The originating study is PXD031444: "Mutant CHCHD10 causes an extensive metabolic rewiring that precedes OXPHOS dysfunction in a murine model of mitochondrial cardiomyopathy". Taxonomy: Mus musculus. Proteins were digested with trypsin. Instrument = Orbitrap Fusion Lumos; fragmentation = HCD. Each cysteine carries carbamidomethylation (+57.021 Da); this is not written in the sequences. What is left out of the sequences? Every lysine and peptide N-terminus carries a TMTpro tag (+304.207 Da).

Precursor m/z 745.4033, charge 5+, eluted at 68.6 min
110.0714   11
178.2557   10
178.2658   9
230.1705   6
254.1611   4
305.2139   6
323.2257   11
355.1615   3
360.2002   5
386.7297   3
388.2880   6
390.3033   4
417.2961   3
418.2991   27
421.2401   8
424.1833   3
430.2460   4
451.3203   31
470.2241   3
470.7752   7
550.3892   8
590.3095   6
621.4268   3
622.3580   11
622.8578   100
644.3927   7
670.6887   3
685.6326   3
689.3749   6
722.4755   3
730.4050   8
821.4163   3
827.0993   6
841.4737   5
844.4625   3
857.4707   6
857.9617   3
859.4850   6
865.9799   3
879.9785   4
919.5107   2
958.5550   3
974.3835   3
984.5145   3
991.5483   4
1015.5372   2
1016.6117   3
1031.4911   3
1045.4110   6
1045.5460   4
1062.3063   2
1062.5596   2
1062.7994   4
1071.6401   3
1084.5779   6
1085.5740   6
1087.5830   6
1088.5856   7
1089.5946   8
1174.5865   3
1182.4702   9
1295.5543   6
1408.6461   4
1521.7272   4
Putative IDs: none found
Neutral mass: 3721.980 Da